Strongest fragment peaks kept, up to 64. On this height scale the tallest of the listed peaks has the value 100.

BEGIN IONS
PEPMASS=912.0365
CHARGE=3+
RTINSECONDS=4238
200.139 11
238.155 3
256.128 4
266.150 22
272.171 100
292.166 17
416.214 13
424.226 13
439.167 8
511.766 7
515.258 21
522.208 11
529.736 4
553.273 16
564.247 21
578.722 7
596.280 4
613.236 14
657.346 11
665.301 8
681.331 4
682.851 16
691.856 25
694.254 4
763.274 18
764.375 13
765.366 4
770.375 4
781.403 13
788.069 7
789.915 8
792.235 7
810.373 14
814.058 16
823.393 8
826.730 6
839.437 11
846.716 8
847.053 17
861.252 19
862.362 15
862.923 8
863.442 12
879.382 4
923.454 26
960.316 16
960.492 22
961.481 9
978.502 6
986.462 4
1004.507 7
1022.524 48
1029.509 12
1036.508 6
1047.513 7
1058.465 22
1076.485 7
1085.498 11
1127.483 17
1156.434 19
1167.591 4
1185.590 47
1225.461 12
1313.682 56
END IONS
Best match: AKTDHGAEIVYKS[Phospho]PVVS[Phospho]GDT[Phospho]S[Phospho]PR - secure, 99%
Precursor mass error: -0.5 ppm; Intensity explained: 54%
Fragment annotation: 200.139 (b(2)); 272.171 (y(2)); 292.166 (internal YK); 416.214 (b(4)); 439.167 (y(3)); 511.766 (b(10)^2); 522.208 (y(4)-H3PO4); 553.273 (b(5)); 578.722 (y(10)-H3PO4^2); 657.346 (b(12)^2); 681.331 (b(7)); 691.856 (b(13)-H3PO4^2); 694.254 (y(6)-H3PO4); 789.915 (b(15)-H3PO4^2); 792.235 (y(6)); 810.373 (b(8)); 861.252 (y(7)-H3PO4); 879.382 (parent-H3PO4^3); 923.454 (b(9)); 960.316 (y(8)-H3PO4); 1004.507 (b(10)-H2O); 1022.524 (b(10)); 1156.434 (y(10)-H3PO4); 1185.590 (b(11)); 1313.682 (b(12))

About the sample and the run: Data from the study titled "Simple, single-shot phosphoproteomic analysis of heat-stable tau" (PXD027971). Species in the dataset: Macaca mulatta and Rattus norvegicus. Sample conditions: material: dorsolateral prefrontal cortex; time: 28.6 years of age; age group: aged; extract: heat-stable fraction, TiO2 phosphopeptide enrichment. Proteins were subjected to digestion with trypsin. The peptides were measured on Q Exactive.